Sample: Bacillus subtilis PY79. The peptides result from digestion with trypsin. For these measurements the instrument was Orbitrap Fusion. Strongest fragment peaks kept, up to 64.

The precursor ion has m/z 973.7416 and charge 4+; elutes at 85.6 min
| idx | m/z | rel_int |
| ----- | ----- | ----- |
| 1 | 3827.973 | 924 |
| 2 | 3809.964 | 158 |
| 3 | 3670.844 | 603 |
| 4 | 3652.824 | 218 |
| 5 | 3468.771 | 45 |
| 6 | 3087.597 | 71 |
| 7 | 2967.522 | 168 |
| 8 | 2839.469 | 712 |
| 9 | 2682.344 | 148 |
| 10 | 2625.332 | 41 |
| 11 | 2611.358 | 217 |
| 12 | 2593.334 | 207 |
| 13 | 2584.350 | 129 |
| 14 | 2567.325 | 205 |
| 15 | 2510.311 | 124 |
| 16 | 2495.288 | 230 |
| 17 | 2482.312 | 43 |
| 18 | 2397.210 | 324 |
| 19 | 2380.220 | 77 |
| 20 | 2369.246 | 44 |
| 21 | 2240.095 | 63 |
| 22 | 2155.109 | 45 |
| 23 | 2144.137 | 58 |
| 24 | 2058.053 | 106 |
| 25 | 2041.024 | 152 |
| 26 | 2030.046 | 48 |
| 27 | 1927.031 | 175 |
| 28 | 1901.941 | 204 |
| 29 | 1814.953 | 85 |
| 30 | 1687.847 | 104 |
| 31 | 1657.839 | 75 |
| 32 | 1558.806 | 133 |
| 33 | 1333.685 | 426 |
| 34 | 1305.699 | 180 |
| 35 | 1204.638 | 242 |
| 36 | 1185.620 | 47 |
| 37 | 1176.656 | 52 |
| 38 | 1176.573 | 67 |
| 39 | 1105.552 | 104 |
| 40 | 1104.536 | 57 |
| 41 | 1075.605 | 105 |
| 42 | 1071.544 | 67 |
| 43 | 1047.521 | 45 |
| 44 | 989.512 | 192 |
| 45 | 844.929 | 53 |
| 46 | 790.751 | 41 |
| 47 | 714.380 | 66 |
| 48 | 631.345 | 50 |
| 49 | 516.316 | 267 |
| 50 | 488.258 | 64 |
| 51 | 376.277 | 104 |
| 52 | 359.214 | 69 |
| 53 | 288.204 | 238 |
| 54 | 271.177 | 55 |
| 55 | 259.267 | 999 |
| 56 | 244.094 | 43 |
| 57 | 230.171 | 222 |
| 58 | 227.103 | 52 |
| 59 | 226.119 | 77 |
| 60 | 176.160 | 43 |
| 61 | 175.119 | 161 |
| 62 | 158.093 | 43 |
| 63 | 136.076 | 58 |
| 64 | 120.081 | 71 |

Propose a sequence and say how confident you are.
(tmt)-EETK(tmt)EEEPQEVDRLPEITIDQFM(ox)DVELR
Conf.: confident
Other contenders: none close

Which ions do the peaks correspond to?
y1 (175.119) | y2 (288.204) | y4 (516.316) | y5 (631.345) | b1 (359.214) | b2 (488.258) | b5 (1075.605) | b7 (1333.685) | b9 (1558.806) | b10 (1687.847) | b12 (1901.941) | b13 (2058.053) | b16 (2397.210) | b17 (2510.311) | b18 (2611.358) | b20 (2839.469) | b21 (2967.522) | y1-NH3 (158.093) | y2-NH3 (271.177) | y6-CH4SO (714.380) | y8-CH4SO (989.512) | y9-CH4SO (1104.536) | y14-CH4SO (1657.839) | y16-CH4SO (1927.031) | y21-CH4SO (2495.288) | b13-NH3 (2041.024) | b16-NH3 (2380.220) | b18-H2O (2593.334) | a7 (1305.699) | a13 (2030.046) | a17 (2482.312) | int(PQ) (226.119) | int(EP) (227.103) | int(DQ) (244.094) | F immonium (120.081) | whole tag (230.171)

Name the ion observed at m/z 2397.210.
That peak, m/z 2397.210, is b16: the first 16 residues (EETKEEEPQEVDRLPE), charge 1+.

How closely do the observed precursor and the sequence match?
The calculated m/z comes out at 973.7448, for an error of -3.3 ppm.